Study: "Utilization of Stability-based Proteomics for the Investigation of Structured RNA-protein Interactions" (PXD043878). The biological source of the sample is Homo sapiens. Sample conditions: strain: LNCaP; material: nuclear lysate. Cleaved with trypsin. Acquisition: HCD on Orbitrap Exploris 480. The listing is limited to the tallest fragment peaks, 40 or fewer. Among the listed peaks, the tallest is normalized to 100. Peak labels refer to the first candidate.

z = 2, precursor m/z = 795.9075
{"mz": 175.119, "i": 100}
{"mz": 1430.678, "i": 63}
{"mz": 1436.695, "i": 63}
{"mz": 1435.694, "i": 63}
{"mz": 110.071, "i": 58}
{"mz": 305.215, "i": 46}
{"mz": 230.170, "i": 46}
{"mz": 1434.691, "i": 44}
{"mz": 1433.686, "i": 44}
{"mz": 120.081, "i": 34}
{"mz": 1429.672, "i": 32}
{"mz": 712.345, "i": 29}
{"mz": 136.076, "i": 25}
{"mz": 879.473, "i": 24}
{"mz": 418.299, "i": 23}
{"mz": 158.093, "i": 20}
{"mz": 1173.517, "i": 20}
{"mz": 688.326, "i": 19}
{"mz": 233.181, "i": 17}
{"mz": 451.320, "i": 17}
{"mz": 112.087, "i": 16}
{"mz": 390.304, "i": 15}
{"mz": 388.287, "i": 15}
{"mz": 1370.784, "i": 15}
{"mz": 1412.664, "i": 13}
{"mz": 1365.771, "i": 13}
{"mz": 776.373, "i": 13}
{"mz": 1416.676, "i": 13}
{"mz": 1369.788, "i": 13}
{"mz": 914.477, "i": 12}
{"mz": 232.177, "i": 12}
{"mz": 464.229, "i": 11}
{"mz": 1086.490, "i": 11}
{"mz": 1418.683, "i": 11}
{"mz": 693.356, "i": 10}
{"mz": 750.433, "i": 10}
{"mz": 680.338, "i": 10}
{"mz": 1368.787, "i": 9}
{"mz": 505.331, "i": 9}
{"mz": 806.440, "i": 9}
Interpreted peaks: 175.119 (y1+) | 464.229 (y4+) | 712.345 (y6+) | 1086.490 (y10+) | 1173.517 (y11+) | 418.299 (b1+) | 505.331 (b2+) | 750.433 (b5+) | 879.473 (b6+) | 158.093 (y1-NH3+) | 390.304 (a1+) | 112.087 (Imm-R-NH3) | 120.081 (Imm-F) | 305.215 (whole tag)
Interpretation: [+304.2071]-LSSSAEFTGMTR [0.99]
PTMs: a TMTpro tag on the N-terminus
Molecular formula: C61[13C]7H112N16[15N]2O23S
Theoretical neutral mass: 1589.8044 Da
Error: -2.5 ppm
Share of listed intensity explained: 36%
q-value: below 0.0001
Source protein: Leucine--tRNA ligase, mitochondrial (LARS2, Q15031)
Precursor neutral mass: 1589.800 Da
Order taken from the database: S3-A5, F7-T8, G9-T11